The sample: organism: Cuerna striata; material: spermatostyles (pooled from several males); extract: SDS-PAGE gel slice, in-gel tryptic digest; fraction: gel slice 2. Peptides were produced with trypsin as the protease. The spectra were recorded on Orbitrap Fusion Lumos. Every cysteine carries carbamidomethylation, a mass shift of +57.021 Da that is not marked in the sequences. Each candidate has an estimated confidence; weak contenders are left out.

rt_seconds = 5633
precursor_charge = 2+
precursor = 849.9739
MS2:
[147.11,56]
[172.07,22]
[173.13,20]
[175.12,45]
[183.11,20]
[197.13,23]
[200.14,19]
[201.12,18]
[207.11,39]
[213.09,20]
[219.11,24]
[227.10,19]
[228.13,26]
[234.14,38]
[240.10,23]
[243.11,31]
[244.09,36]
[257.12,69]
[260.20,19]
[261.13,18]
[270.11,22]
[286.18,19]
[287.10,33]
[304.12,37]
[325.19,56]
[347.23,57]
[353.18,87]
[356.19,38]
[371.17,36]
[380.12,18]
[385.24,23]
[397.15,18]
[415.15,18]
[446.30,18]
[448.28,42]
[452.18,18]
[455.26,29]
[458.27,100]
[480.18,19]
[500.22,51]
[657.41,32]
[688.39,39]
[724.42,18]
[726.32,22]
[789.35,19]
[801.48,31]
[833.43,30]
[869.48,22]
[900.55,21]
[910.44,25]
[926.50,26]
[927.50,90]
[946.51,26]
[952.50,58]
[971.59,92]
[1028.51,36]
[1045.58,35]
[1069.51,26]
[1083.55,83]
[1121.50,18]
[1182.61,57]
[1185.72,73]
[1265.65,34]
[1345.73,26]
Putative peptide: GNDQVTIAVLNQVISK, probability 0.99
Modifications: none; Chemical formula: C73H127N21O25; Calculated mass: 1697.9312 Da; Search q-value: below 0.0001; Measured neutral mass: 1697.933 Da
Assigned peaks: {"147.11": "y1", "234.14": "y2", "347.23": "y3", "446.30": "y4", "688.39": "y6", "801.48": "y7", "900.55": "y8", "971.59": "y9", "1185.72": "y11", "172.07": "b2", "287.10": "b3", "415.15": "b4", "397.15": "b4-H2O", "286.18": "int TIA", "356.19": "int LNQ", "385.24": "int VTIA", "455.26": "int VLNQ"}